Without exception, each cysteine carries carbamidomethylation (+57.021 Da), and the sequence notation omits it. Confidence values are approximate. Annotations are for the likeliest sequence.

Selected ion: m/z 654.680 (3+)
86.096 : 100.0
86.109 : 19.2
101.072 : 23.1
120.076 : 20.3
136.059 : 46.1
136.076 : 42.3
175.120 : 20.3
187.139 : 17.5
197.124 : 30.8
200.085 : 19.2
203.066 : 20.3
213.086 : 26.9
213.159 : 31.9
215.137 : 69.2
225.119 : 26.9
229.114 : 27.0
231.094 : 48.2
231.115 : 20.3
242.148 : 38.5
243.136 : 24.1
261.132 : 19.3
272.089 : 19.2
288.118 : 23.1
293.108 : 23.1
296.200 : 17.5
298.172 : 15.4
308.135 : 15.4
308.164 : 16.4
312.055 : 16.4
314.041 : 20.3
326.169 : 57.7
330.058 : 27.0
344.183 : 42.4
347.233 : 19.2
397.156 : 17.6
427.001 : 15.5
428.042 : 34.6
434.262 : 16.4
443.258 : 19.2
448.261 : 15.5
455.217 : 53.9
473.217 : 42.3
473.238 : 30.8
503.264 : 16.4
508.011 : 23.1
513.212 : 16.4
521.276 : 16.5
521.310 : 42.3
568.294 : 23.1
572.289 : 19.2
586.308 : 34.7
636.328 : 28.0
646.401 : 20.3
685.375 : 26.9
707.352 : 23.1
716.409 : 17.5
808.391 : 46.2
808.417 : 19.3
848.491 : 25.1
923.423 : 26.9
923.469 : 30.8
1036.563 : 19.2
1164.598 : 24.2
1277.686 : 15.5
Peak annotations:
- 86.096: imm. L/I
- 101.072: imm. Q
- 215.137: a2
- 225.119: b2-H2O
- 243.136: b2
- 288.118: int. DTA
- 326.169: b3-H2O
- 344.183: b3
- 347.233: y3
- 434.262: y4
- 455.217: b4-H2O
- 473.217: b4
- 568.294: b5-H2O
- 586.308: b5
- 636.328: y6
- 685.375: b6
- 707.352: y7
- 808.417: y8
- 923.423: y9
Ranked matches:
1) EITEIVLQLDTADSSSIK [very strong, 99%]
Formula: C84H144N20O33
Backbone bonds with an ion: 11 of 17
Order taken from the database: E1-I2, L7-L9, D13-S14, S16-K18

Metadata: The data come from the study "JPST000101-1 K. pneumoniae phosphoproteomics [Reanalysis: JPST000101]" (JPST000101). This one is from Klebsiella pneumoniae. Proteins were cut into peptides with trypsin. For these measurements the instrument was TripleTOF 5600.